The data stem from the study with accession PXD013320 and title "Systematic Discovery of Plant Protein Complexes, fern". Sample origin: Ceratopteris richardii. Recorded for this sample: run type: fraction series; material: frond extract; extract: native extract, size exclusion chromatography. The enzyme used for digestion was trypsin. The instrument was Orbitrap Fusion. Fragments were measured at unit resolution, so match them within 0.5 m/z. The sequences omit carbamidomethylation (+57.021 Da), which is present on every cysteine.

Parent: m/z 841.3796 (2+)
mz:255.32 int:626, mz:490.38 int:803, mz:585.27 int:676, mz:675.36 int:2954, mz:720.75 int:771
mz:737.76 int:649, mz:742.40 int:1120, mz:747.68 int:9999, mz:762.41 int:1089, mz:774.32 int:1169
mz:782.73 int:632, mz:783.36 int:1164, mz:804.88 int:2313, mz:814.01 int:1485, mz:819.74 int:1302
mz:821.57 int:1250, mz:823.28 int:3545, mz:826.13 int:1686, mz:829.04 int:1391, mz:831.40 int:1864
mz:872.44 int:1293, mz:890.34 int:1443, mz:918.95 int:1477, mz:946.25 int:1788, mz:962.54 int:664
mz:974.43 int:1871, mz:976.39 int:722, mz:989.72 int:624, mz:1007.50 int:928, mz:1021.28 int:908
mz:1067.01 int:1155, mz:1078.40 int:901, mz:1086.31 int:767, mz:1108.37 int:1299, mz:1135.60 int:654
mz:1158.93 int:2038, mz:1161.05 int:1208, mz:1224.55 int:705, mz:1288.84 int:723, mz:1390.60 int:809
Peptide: STPSSSSSAAGSNGIDEK, 0.90
Modified residues: none; Monoisotopic mass: 1680.7439 Da; Cleavages seen: 5 of 17; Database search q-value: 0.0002; Precursor neutral mass: 1680.745 Da; Order taken from the database: S1-T2, P3-S6, S7-A9, A10-G11, N13-K18
What each peak is: 675.36 is y6, 747.68 is y16++, 762.41 is y7, 774.32 is b9-H2O, 872.44 is y9-H2O, 890.34 is y9, 1007.50 is b12, 1135.60 is y12